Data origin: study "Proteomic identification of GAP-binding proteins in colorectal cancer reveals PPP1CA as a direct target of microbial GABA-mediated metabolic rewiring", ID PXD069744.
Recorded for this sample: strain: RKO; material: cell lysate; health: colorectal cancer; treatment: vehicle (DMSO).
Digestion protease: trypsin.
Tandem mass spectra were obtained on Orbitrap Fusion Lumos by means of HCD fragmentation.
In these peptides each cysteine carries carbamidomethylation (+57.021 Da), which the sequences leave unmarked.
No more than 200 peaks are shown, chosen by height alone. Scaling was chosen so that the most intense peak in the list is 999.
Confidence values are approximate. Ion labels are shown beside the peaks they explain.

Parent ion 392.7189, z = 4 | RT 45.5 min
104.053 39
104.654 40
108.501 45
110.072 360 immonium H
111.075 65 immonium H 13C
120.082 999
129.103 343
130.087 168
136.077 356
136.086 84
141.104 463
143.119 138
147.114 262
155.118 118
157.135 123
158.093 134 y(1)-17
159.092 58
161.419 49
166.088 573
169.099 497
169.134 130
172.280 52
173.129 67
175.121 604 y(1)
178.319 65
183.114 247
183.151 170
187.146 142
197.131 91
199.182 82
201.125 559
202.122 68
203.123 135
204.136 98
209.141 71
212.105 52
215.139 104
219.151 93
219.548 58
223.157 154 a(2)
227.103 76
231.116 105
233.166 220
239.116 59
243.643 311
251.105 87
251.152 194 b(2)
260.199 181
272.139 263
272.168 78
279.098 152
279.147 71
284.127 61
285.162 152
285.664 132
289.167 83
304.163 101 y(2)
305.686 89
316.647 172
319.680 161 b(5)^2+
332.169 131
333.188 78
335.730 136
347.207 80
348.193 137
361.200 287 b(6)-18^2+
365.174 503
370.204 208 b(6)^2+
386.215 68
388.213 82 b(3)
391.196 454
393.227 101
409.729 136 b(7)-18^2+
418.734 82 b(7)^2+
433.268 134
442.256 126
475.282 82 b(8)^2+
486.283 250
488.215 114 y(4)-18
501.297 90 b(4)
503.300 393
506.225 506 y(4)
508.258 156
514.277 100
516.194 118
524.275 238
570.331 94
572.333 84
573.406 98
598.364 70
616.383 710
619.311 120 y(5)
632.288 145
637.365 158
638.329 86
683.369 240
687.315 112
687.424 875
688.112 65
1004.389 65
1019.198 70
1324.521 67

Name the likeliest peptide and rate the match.
HLHIHTPLLDSER
Confidence in the match: high